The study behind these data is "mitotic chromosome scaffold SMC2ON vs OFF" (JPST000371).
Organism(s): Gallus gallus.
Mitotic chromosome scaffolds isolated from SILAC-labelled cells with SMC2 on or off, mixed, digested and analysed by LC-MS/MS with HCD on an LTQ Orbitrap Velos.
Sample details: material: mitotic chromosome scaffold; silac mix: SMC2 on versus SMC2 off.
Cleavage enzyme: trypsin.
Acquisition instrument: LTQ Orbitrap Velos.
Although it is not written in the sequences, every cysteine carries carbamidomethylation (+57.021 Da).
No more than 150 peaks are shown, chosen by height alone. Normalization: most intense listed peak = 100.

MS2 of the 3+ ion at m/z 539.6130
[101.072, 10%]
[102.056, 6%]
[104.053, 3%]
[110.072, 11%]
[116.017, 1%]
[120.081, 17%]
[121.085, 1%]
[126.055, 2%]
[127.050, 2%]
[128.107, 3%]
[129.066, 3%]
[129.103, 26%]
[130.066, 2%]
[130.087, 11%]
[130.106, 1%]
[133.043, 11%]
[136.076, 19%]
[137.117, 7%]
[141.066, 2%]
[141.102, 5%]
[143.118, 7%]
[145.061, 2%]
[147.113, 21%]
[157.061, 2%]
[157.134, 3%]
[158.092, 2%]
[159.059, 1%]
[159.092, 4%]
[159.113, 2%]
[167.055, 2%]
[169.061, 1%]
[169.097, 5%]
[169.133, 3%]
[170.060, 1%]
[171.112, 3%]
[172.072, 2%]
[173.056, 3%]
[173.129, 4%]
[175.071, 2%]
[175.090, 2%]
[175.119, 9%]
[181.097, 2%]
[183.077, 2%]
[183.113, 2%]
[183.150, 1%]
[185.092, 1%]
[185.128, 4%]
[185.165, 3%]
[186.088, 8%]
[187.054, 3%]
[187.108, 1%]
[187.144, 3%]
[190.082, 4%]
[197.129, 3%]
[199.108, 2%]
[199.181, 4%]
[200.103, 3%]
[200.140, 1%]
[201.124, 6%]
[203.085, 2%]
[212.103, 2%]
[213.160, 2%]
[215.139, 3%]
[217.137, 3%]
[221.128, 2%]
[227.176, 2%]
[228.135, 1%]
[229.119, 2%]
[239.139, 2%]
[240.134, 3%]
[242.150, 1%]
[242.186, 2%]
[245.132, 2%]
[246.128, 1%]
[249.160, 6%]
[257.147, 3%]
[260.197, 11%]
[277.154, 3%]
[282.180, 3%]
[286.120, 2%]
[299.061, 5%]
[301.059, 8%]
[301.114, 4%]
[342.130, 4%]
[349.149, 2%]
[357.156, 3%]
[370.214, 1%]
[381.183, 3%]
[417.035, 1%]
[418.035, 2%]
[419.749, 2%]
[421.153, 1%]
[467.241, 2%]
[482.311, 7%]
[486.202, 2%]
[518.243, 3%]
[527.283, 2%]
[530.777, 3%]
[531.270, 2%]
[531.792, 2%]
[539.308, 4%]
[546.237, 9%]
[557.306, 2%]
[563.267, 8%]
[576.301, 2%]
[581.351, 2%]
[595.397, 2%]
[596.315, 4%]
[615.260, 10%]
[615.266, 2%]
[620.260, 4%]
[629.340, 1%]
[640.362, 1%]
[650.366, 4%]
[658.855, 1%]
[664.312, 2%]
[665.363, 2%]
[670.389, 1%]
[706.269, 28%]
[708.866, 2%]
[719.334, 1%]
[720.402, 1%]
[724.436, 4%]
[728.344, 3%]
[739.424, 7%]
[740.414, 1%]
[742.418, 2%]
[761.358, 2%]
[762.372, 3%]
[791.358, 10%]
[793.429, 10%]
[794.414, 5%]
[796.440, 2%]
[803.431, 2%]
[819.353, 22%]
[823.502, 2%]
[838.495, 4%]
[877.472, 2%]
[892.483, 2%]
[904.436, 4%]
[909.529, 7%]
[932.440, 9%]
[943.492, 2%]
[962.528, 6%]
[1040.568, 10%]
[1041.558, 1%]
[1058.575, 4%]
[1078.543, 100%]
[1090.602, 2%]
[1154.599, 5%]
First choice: DGQYIMAVGTYK(+8)PR(+10) (70%)
Measured neutral mass: 1615.817 Da
Ion assignments:
101.07 → imm Q
104.05 → imm M
136.08 → imm Y
145.06 → a2
173.06 → b2
185.13 → y1
282.18 → y2
301.11 → b3
370.21 → y6^2
419.75 → y7^2
581.35 → y4
658.86 → y11^2
739.42 → y6
838.50 → y7
909.53 → y8
1040.57 → y9